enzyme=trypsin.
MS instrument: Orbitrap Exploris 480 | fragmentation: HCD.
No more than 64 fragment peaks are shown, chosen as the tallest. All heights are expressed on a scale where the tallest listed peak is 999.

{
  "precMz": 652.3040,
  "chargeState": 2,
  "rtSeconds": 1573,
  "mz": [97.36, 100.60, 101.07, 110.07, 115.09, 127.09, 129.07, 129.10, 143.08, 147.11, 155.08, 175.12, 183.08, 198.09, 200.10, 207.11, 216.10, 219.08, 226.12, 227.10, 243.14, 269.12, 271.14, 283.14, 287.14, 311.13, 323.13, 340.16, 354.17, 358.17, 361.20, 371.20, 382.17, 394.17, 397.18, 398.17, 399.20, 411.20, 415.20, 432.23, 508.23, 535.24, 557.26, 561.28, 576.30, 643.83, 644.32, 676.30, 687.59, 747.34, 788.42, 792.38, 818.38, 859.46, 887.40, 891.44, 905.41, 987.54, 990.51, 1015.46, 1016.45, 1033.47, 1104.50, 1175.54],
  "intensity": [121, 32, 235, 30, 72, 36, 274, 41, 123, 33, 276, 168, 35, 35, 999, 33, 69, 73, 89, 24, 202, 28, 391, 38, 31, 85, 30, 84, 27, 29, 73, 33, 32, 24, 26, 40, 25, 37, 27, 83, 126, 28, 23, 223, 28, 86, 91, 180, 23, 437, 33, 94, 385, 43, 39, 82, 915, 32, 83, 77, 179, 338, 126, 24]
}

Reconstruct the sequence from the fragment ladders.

The 2+ precursor ion, m/z 652.3040, has neutral mass 1302.593 Da.

The y series is read from the C-terminus and starts from water plus a proton (19.018):
y1 175.12: +156.10 = R
y2 361.20: +186.08 = W
y3 432.23: +71.03 = A
y4 561.28: +129.05 = E
y5 676.30: +115.02 = D
y6 747.34: +71.04 = A
y7 818.38: +71.04 = A
y8 905.41: +87.03 = S
y9 1033.47: +128.06 = Q
y10 1104.50: +71.03 = A
y11 1175.54: +71.04 = A
What remains between the final y ion and the whole peptide (MH+)? 128.06 = possibly Q, or A + G (order not shown)

The b ladder begins at 1.007 (a proton) and is read from the N-terminus:
b 129.07: +128.06 = possibly Q, or A + G (order not shown)
b 200.10: +71.03 = A
b 271.14: +71.04 = A
b 399.20: +128.06 = Q
b 557.26: +158.06 = possibly A + S, or G + T (order not shown)

Partial sequence: {128.06}AAQSAADEAWR.

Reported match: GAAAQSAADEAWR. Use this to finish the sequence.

- GA: calculated 128.059, observed 128.06
The whole peptide comes to 1302.595 Da, against 1302.593 measured.

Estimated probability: 99%
Matched peaks: 101.07 [a2], 115.09 [AA-CO internal], 129.07 [b2], 143.08 [AA internal], 175.12 [y1], 198.09 [QS-H2O internal], 200.10 [b3], 216.10 [QS internal], 243.14 [a4], 269.12 [AQS-H2O internal], 271.14 [b4], 287.14 [AQS internal], 358.17 [AAQS internal], 361.20 [y2], 371.20 [a5], 382.17 [b5-NH3], 399.20 [b5], 415.20 [y3-NH3], 432.23 [y3], 508.23 [y9-H2O++], 557.26 [b7], 561.28 [y4], 676.30 [y5], 747.34 [y6], 818.38 [y7], 887.40 [y8-H2O], 905.41 [y8], 1015.46 [y9-H2O], 1016.45 [y9-NH3], 1033.47 [y9], 1104.50 [y10], 1175.54 [y11]